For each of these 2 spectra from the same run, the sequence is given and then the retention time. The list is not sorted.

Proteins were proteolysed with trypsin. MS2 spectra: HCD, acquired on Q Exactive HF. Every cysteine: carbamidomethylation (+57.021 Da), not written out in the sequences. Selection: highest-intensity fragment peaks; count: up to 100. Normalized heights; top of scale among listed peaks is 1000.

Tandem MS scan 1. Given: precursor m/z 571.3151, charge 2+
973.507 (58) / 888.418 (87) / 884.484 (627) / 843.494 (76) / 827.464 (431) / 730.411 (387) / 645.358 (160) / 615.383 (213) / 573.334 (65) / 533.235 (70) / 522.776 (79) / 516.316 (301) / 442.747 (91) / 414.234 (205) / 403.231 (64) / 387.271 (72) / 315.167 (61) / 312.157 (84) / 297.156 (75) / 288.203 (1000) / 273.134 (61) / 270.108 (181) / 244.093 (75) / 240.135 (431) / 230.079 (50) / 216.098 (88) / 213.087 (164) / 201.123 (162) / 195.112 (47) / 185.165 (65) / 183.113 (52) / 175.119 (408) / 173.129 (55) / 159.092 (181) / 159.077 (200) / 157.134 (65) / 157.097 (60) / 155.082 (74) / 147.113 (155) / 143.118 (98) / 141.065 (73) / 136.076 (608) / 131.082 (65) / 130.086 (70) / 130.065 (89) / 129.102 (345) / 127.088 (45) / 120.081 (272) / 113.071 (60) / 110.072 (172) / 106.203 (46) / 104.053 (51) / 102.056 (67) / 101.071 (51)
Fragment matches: 175.119 [y1 +R] | 288.203 [y2 +I] | 403.231 [y3 +D] | 516.316 [y4 +I] | 615.383 [y5 +V] | 730.411 [y6 +D] | 827.464 [y7 +P] | 414.234 [y7²⁺] | 884.484 [y8 +G] | 442.747 [y8²⁺] | 159.077 [b2 +GT] | 315.167 [b4 +VG] | 141.065 [b2-H2O] | 240.135 [b3-H2O] | 297.156 [b4-H2O] | 131.082 [a2] | 127.088 [GP-CO internal] | 129.102 [VG-CO internal] | 155.082 [GP internal] | 157.097 [VG internal] | 173.129 [TV-CO internal] | 183.113 [TV-H2O internal] | 201.123 [TV internal] | 213.087 [PD internal] | 270.108 [GPD internal] | 312.157 [PDV internal]
Assignment: GTVGPDVIDIR, confident
RT: 85.9 min

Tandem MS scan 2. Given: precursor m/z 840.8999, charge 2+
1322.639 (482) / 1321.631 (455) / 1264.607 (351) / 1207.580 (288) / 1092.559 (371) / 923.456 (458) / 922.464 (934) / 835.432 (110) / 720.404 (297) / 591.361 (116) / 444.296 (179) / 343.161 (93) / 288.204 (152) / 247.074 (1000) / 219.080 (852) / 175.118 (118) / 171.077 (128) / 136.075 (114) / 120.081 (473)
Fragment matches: 175.118 [y1 +R] | 288.204 [y2 +I] | 444.296 [y4 +GV] | 591.361 [y5 +F] | 720.404 [y6 +E] | 835.432 [y7 +D] | 922.464 [y8 +S] | 1092.559 [y10 +GI] | 1207.580 [y11 +N(deam)] | 1264.607 [y12 +G] | 1321.631 [y13 +G] | 247.074 [b2 +DM] | 219.080 [a2] | 343.161 [LGGN(deam) internal] | 120.081 [immonium F] | 1322.639 [y13 iso1]
Assignment: DMLGGN(deam)GISDEFGVIR, confident
RT: 127.4 min